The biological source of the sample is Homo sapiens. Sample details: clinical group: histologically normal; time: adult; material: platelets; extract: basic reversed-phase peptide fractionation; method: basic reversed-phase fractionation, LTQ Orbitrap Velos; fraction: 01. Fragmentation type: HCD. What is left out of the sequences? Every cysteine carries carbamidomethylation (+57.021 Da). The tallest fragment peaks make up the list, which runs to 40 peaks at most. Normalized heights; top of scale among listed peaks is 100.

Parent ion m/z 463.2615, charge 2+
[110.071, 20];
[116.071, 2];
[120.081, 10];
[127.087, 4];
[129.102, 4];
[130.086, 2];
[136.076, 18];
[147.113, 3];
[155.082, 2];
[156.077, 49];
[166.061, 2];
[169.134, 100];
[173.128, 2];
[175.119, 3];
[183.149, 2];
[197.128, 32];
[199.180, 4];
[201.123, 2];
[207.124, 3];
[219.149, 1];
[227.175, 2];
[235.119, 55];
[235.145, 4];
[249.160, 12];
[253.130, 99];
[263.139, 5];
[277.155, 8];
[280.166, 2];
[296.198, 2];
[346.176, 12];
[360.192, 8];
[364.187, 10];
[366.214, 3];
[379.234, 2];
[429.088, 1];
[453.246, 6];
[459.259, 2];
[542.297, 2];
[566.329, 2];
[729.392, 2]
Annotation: immonium H (110.07), immonium Y (136.08), y1 (156.08), a2 (169.13), IS-CO internal (173.13), b2 (197.13), IS internal (201.12), y2-H2O (235.12), VY-CO internal (235.15), YI-CO internal (249.16), y2 (253.13), VY internal (263.14), YI internal (277.16), YIS-H2O internal (346.18), b3 (360.19), YIS internal (364.19), y3 (366.21), y4 (453.25), b5-H2O (542.30), y5 (566.33), y6 (729.39)
Possible sequences:
* PVYISLPH 99%
Mass error: +1.7 ppm; Matched intensity: 90%; Bond coverage: 6 of 7; Protein match: Platelet glycoprotein 4 (CD36, P16671); Position in protein: 338-345; Taxon: Homo sapiens; Observed mass: 924.508 Da; Order not shown by the fragments: P1-V2